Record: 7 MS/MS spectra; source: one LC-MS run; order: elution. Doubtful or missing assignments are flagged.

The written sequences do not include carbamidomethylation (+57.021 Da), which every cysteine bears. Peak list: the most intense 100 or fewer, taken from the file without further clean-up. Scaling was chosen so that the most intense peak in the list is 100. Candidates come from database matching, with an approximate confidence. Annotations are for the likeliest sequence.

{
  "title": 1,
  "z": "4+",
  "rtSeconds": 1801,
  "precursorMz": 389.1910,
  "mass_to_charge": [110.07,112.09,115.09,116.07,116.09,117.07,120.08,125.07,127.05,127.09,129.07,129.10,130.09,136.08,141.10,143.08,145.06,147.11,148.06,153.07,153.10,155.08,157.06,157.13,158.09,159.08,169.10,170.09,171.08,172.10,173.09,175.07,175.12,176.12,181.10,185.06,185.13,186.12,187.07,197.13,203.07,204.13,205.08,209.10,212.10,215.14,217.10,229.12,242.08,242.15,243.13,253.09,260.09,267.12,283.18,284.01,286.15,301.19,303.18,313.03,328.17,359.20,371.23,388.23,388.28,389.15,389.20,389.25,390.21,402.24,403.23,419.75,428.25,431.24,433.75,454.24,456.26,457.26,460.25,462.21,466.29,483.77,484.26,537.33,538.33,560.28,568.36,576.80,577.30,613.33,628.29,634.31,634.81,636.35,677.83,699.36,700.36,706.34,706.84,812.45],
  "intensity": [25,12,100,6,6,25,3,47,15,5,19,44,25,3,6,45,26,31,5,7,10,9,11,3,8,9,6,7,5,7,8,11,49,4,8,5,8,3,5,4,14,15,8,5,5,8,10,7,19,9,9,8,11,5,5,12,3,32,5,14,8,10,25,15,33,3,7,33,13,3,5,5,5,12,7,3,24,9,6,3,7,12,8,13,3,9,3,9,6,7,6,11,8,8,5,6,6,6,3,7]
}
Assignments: 175.12 is y1 +R, 303.18 is y2 +Q, 431.24 is y3 +Q, 560.28 is y4 +E, 483.77 is y7++ +HLR, 576.80 is y9++ +AD, 634.31 is y10++ +D, 677.83 is y11++ +S, 706.34 is y12++ +G, 143.08 is b2 +AA, 158.09 is y1-NH3, 286.15 is y2-NH3, 699.36 is y5-NH3, 812.45 is y6-NH3, 125.07 is b2-H2O, 115.09 is a2, 242.08 is GSD-H2O internal, 260.09 is GSD internal, 110.07 is Imm-H, 112.09 is Imm-R-NH3, 116.09 is a2 iso1, 176.12 is y1 iso1, 484.26 is y7++ iso1, 577.30 is y9++ iso1, 634.81 is y10++ iso1, 706.84 is y12++ iso1
ID: AAGSDADHLREQQR (99%)
Modifications: none | Precursor error: +0.4 ppm | Organism: Homo sapiens | Observed mass: 1552.735 Da

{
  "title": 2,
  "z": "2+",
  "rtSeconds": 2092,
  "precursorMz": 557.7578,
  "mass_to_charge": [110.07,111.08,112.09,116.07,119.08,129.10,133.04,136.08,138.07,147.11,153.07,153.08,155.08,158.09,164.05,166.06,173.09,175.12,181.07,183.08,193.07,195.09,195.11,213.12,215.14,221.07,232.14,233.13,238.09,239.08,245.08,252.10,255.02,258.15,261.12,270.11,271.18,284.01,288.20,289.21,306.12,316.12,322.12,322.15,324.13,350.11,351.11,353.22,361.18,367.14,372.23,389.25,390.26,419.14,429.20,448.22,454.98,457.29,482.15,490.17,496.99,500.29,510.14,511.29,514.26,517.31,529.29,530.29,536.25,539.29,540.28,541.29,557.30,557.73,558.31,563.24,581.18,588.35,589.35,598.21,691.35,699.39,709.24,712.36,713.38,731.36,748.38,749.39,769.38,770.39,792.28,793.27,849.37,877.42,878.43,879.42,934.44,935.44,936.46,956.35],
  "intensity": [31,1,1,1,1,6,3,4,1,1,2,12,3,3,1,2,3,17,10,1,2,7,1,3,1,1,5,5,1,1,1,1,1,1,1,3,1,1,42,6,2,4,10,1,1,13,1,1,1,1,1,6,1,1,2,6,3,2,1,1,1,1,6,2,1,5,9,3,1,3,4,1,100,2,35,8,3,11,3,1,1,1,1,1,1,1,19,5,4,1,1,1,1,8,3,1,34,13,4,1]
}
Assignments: 175.12 is y1 +R, 288.20 is y2 +I, 389.25 is y3 +T, 517.31 is y4 +Q, 588.35 is y5 +A, 748.38 is y6 +C, 877.42 is y7 +E, 934.44 is y8 +G, 181.07 is b1 +[Carbamyl]-H, 238.09 is b2 +G, 367.14 is b3 +E, 598.21 is b5 +CA, 158.09 is y1-NH3, 271.18 is y2-NH3, 372.23 is y3-NH3, 731.36 is y6-NH3, 709.24 is b6-NH3, 153.08 is a1, 215.14 is TI internal, 110.07 is Imm-H, 112.09 is Imm-R-NH3, 133.04 is Imm-C(cam), 111.08 is Imm-H iso1, 289.21 is y2 iso1, 390.26 is y3 iso1, 589.35 is y5 iso1, 749.39 is y6 iso1, 878.43 is y7 iso1, 935.44 is y8 iso1, 936.46 is y8 iso2
ID: [Carbamyl]-HGECAQTIR (99%)
Modifications: carbamylation on the N-terminus | Precursor error: +2.2 ppm | Organism: Homo sapiens | Observed mass: 1113.501 Da

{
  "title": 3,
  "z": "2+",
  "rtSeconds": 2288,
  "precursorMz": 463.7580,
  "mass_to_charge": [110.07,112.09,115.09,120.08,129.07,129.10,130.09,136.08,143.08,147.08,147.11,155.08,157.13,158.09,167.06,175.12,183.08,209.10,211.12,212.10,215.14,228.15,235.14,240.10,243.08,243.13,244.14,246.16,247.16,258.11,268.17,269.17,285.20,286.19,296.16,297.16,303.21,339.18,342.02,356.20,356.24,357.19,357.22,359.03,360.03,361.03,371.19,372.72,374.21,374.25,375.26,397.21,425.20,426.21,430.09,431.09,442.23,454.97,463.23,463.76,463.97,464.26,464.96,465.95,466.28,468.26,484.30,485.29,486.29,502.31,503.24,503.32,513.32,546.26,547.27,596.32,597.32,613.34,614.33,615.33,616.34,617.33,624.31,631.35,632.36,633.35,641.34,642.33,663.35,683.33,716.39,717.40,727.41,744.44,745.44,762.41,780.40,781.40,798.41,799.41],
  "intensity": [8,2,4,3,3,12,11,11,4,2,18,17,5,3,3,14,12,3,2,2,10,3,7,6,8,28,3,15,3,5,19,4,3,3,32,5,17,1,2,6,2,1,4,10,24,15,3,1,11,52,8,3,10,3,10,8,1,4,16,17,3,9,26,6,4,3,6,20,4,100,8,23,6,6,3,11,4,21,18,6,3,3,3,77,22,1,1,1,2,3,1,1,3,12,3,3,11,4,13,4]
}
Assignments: 147.11 is y1 +K, 303.21 is y2 +R, 374.25 is y3 +A, 502.31 is y4 +Q, 631.35 is y5 +E, 744.44 is y6 +L, 372.72 is y6++, 183.08 is b2 +[Gln->pyro-Glu]-QA, 296.16 is b3 +L, 425.20 is b4 +E, 624.31 is b6 +QA, 780.40 is b7 +R, 129.10 is y1-H2O, 130.09 is y1-NH3, 285.20 is y2-H2O, 286.19 is y2-NH3, 356.24 is y3-H2O, 357.22 is y3-NH3, 484.30 is y4-H2O, 613.34 is y5-H2O, 614.33 is y5-NH3, 727.41 is y6-NH3, 155.08 is a2, 268.17 is a3, 397.21 is a4, 463.76 is parent++, 215.14 is LE-CO internal, 228.15 is AR internal, 240.10 is EQ-H2O internal, 243.13 is LE internal, 258.11 is EQ internal, 356.20 is QAR internal, 371.19 is LEQ internal, 442.23 is ALEQ internal, 112.09 is Imm-R-NH3, 244.14 is LE internal iso1, 269.17 is a3 iso1, 297.16 is b3 iso1, 375.26 is y3 iso1, 426.21 is b4 iso1, 464.26 is parent++ iso1, 503.32 is y4 iso1, 615.33 is y5-NH3 iso1, 616.34 is y5-NH3 iso2, 632.36 is y5 iso1, 633.35 is y5 iso2, 745.44 is y6 iso1, 781.40 is b7 iso1
ID: [Gln->pyro-Glu]-QALEQARK (99%)
Modifications: cyclisation to pyroglutamate on the N-terminus | Precursor error: +3.6 ppm | Organism: Homo sapiens | Observed mass: 925.501 Da

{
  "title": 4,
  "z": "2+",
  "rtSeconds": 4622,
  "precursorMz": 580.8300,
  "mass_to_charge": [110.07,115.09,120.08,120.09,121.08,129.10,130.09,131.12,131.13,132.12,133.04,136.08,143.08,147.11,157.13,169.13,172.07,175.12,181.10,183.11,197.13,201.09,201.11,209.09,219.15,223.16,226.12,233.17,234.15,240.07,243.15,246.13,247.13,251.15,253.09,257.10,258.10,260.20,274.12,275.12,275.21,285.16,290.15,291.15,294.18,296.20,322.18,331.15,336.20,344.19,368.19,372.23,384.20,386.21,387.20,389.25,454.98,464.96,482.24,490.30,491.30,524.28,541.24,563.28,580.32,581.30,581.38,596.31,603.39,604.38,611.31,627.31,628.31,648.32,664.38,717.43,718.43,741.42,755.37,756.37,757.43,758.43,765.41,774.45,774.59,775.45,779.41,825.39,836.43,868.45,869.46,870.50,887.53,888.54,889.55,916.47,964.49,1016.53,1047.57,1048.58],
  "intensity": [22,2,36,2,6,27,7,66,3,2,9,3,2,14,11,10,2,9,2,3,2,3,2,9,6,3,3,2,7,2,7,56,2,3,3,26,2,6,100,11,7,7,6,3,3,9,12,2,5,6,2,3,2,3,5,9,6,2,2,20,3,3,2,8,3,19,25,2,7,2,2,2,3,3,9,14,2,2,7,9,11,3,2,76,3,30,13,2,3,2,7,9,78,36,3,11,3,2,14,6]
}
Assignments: 147.11 is y1 +K, 275.21 is y2 +K, 389.25 is y3 +N, 490.30 is y4 +T, 603.39 is y5 +I, 717.43 is y6 +N, 774.45 is y7 +G, 887.53 is y8 +I, 1047.57 is y9 +C, 524.28 is y9++, 274.12 is b2 +LC, 387.20 is b3 +I, 129.10 is y1-H2O, 130.09 is y1-NH3, 372.23 is y3-NH3, 757.43 is y7-NH3, 870.50 is y8-NH3, 755.37 is b7-NH3, 246.13 is a2, 172.07 is GN internal, 243.15 is NK internal, 285.16 is IGN internal, 331.15 is CIG internal, 344.19 is TNK internal, 386.21 is GNIT internal, 133.04 is Imm-C(cam), 247.13 is a2 iso1, 275.12 is b2 iso1, 491.30 is y4 iso1, 604.38 is y5 iso1, 718.43 is y6 iso1, 758.43 is y7-NH3 iso1, 775.45 is y7 iso1, 888.54 is y8 iso1
ID: LCIGNITNKK (99%)
Modifications: only the fixed ones | Precursor error: +6.1 ppm | Organism: Homo sapiens | Observed mass: 1159.645 Da

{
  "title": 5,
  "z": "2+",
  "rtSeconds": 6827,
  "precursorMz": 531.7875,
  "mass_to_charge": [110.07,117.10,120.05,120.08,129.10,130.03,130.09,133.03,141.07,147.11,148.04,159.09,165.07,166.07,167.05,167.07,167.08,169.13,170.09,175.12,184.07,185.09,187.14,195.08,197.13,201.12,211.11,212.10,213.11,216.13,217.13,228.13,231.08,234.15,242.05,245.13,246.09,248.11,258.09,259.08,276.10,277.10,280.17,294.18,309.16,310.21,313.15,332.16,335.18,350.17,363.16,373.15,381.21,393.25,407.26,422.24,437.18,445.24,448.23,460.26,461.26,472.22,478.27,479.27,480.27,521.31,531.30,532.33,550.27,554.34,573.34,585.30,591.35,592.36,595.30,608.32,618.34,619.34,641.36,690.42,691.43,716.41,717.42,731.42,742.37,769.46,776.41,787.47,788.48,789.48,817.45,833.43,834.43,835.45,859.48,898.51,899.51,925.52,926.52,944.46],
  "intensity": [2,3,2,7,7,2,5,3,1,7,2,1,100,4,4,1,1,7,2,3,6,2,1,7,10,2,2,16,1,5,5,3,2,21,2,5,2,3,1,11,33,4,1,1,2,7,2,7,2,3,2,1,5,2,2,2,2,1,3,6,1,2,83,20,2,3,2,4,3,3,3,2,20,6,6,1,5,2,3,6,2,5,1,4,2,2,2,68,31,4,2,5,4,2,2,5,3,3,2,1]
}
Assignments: 147.11 is y1 +K, 234.15 is y2 +S, 381.21 is y3 +F, 478.27 is y4 +P, 591.35 is y5 +L, 690.42 is y6 +V, 787.47 is y7 +P, 276.10 is b2 +M[Oxidation]Q, 472.22 is b4 +PV, 585.30 is b5 +L, 129.10 is y1-H2O, 130.09 is y1-NH3, 216.13 is y2-H2O, 460.26 is y4-H2O, 573.34 is y5-H2O, 769.46 is y7-H2O, 898.51 is y8-NH3, 212.10 is b2-CH4SO, 258.09 is b2-H2O, 259.08 is b2-NH3, 309.16 is b3-CH4SO, 521.31 is b5-CH4SO, 120.05 is a1, 248.11 is a2, 169.13 is PV-CO internal, 197.13 is PV internal, 217.13 is PF-CO internal, 245.13 is PF internal, 310.21 is PVL internal, 332.16 is PFS internal, 407.26 is PVLP internal, 445.24 is LPFS internal, 554.34 is PVLPF internal, 641.36 is PVLPFS internal, 120.08 is Imm-F, 213.11 is b2-CH4SO iso1, 277.10 is b2 iso1, 461.26 is y4-H2O iso1, 479.27 is y4 iso1, 480.27 is y4 iso2, 592.36 is y5 iso1, 691.43 is y6 iso1, 788.48 is y7 iso1, 789.48 is y7 iso2, 899.51 is y8-NH3 iso1
ID: M[Oxidation]QPVLPFSK (99%)
Modifications: oxidation on M1 | Precursor error: +2.3 ppm | Organism: Homo sapiens | Observed mass: 1061.560 Da

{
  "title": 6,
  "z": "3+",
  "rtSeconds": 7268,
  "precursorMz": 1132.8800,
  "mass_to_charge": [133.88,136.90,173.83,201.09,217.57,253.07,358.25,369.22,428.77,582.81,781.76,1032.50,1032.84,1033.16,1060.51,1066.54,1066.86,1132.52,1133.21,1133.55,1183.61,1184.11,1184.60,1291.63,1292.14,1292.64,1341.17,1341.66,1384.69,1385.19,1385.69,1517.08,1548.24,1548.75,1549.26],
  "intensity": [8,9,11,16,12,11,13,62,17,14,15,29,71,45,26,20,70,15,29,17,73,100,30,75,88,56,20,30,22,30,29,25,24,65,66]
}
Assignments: 369.22 is y3 +PPR, 1183.61 is y20++, 1291.63 is y22++ +SE, 1341.17 is y23++ +V, 1384.69 is y24++ +S, 1548.24 is y27++ +PTE, 1032.50 is y27+++, 201.09 is b2 +AE, 1032.84 is y27+++ iso1, 1184.11 is y20++ iso1, 1292.14 is y22++ iso1, 1292.64 is y22++ iso2, 1385.19 is y24++ iso1, 1385.69 is y24++ iso2, 1548.75 is y27++ iso1, 1549.26 is y27++ iso2
ID: AETPTESVSEPEVATKQELQEEEEQTKPPR (60%)
Observed mass: 3395.618 Da

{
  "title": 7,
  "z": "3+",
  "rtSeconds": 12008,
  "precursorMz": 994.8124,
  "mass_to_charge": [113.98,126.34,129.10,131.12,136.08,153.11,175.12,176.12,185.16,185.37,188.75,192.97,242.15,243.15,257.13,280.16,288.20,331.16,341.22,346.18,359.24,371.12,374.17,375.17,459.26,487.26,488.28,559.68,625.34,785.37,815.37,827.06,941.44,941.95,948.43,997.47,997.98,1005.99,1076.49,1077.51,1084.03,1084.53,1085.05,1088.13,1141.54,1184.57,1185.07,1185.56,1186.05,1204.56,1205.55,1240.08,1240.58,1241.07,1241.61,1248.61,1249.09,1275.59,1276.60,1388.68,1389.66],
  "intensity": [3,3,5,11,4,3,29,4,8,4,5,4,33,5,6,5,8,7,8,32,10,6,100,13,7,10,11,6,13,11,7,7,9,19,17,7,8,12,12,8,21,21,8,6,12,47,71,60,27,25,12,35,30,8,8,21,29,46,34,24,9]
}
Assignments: 175.12 is y1 +R, 288.20 is y2 +I, 359.24 is y3 +A, 488.28 is y4 +E, 625.34 is y5 +H, 785.37 is y6 +C, 948.43 is y7 +Y, 1076.49 is y8 +Q, 1204.56 is y9 +Q, 1275.59 is y10 +A, 1388.68 is y11 +L, 941.44 is y15++, 1184.57 is y20++, 374.17 is b3 +[Gln->pyro-Glu]-QYV, 487.26 is b4 +L, 1240.08 is y21-NH3++, 346.18 is a3, 459.26 is a4, 242.15 is LQ internal, 257.13 is QQ internal, 331.16 is QTT internal, 341.22 is VLQ internal, 136.08 is Imm-Y, 176.12 is y1 iso1, 243.15 is LQ internal iso1, 375.17 is b3 iso1, 1185.07 is y20++ iso1, 1185.56 is y20++ iso2, 1186.05 is y20++ iso3, 1240.58 is y21-NH3++ iso1, 1276.60 is y10 iso1
ID: [Gln->pyro-Glu]-QYVLQSDGVQQTTYLAQQYCHEAIR (99%)
Modifications: cyclisation to pyroglutamate on the N-terminus | Precursor error: +5.9 ppm | Organism: Homo sapiens | Observed mass: 2981.415 Da

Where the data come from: Sampled organism(s): Homo sapiens. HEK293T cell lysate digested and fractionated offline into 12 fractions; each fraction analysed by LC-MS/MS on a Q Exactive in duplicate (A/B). Conditions of this sample: strain: HEK293T; material: cells; method: Q Exactive, data-dependent MS/MS. Digestion was done with trypsin. The fragmentation method was HCD.